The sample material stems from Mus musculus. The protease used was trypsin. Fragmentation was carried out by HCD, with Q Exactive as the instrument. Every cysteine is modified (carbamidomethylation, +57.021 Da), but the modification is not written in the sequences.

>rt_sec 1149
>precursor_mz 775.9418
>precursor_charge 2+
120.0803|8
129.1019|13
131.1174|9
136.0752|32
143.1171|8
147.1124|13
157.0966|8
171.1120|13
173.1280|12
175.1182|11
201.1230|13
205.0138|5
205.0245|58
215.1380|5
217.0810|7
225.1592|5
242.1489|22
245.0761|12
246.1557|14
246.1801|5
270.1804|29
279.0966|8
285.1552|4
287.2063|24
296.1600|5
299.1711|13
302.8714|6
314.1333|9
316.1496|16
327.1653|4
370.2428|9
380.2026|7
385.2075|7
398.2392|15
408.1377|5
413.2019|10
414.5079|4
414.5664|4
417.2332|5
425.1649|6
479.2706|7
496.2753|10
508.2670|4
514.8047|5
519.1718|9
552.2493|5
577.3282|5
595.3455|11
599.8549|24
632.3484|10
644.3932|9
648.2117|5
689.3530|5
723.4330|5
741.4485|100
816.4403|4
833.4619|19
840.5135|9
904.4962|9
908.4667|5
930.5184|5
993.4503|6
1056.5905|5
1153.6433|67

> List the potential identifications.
{"VGLQPSEVPPTTVVK": "almost certain, 99%"}

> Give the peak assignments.
  147.1124 y1
  246.1801 y2
  644.3932 y6
  741.4485 y7
  840.5135 y8
  1056.5905 y10
  1153.6433 y11
  577.3282 y11++
  157.0966 b2
  270.1804 b3
  398.2392 b4
  723.4330 y7-H2O
  632.3484 y12-H2O++
  129.1019 a2
  370.2428 a4
  296.1600 PPT internal
  299.1711 GLQ internal
  314.1333 PSE internal
  316.1496 SEV internal
  413.2019 PSEV internal
  496.2753 PPTTV internal
  595.3455 PPTTVV internal

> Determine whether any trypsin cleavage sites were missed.
The peptide contains none.

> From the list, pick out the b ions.
b2, b3 and b4.

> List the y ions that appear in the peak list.
y1, y2, y6, y7, y8, y10 and y11.

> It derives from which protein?
Putative mitochondrial transporter UCP3 (Ucp3, P56501), residues 2 to 16.